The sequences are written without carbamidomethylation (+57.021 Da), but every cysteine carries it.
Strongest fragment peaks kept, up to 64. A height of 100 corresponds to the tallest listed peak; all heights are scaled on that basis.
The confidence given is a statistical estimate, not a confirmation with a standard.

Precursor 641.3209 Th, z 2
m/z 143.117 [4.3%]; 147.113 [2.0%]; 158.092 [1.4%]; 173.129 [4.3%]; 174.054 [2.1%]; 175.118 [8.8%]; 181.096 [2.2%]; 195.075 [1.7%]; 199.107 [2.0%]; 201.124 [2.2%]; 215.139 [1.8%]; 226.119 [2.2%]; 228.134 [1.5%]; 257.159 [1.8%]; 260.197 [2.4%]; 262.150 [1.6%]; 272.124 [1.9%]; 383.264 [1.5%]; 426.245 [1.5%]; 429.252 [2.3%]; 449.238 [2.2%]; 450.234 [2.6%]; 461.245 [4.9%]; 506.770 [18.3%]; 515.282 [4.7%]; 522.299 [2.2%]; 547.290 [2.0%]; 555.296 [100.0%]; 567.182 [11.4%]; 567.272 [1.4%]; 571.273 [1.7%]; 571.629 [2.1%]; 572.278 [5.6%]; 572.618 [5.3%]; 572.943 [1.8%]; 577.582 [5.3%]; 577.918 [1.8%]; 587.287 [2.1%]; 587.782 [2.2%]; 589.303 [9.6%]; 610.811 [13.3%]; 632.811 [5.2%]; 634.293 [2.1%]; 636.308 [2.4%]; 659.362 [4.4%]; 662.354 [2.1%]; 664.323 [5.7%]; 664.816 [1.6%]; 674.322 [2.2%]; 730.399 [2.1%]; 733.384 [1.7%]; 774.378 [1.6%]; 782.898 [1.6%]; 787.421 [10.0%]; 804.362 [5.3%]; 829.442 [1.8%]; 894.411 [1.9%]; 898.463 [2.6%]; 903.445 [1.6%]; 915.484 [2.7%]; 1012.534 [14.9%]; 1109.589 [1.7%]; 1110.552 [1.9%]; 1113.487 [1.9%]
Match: (+43.01)-EPPQGAHFLSR
Certainty: almost certain, 99%
Calculated monoisotopic mass: 1280.6262 Da; Mass error: +0.8 ppm; Share of listed intensity explained: 57%; Cleavages seen: 9 of 10; Organism: Homo sapiens; Residues the ladder does not order: F8-L9
Assigned peaks: y1-NH3+ at 158.092; int(LS-CO) at 173.129; y1+ at 175.118; int(LS) at 201.124; int(PQ) at 226.119; y2+ at 262.150; y8-H2O++ at 449.238; y9++ at 506.770; y4+ at 522.299; y10++ at 555.296; precursor-NH3++ at 632.811; y5+ at 659.362; y6+ at 730.399; y7+ at 787.421; y8-NH3+ at 898.463; y8+ at 915.484; y9+ at 1012.534; y10+ at 1109.589

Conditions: The biological source of the sample is Homo sapiens. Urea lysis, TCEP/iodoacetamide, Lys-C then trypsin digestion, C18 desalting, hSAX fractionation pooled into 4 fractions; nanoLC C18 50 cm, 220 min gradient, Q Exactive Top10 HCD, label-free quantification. Conditions of this sample: strain: NB4; material: cells; medium: RPMI-1640; method: label-free nanoLC-MS/MS, Q Exactive, Top10 HCD. Digestion enzyme: trypsin. Fragmentation = HCD.